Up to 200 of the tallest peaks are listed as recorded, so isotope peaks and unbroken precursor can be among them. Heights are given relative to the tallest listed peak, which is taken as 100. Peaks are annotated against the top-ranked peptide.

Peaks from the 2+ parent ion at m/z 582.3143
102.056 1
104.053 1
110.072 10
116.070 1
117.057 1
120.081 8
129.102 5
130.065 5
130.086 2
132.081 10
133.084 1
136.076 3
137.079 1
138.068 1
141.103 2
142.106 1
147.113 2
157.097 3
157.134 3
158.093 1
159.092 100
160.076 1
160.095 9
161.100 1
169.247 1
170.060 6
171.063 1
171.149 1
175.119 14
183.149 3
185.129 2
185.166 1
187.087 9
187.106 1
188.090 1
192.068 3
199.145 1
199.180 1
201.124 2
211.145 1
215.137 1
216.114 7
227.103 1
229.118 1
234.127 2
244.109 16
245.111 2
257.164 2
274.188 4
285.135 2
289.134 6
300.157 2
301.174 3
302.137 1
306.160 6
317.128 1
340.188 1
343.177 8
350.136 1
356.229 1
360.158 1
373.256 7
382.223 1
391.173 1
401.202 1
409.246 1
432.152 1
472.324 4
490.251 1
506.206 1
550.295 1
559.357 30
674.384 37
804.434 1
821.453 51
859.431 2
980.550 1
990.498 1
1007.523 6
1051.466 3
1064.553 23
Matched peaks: 175.119 y1 +R | 274.188 y2 +V | 373.256 y3 +V | 472.324 y4 +V | 559.357 y5 +S | 674.384 y6 +D | 821.453 y7 +F | 1007.523 y8 +W | 1064.553 y9 +G | 157.097 b2 +VG | 343.177 b3 +W | 158.093 y1-NH3 | 257.164 y2-NH3 | 356.229 y3-NH3 | 990.498 y8-NH3 | 129.102 a2 | 171.149 internal VV-CO | 187.106 internal SV | 199.145 internal VV | 216.114 internal GW-CO | 244.109 internal GW | 302.137 internal DSV | 350.136 internal FDS | 401.202 internal DSVV | 506.206 internal GWFD | 120.081 imm. F | 159.092 imm. W | 160.095 imm. W M+1 | 161.100 imm. W M+2 | 245.111 internal GW M+1
Candidate sequences:
#1 VGWFDSVVVR | very high
Elemental formula: C55H82N14O14 | Theoretical neutral mass: 1162.6135 Da | Organism: Bacillus subtilis | Neutral mass: 1162.614 Da | Order taken from the database: none

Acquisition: Taxonomy: Bacillus subtilis subsp. subtilis str. 168. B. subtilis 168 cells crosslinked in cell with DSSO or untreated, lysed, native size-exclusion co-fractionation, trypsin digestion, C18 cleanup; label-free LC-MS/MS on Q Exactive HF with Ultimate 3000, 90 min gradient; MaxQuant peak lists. Sample conditions: strain: 168. Proteins were subjected to digestion with trypsin.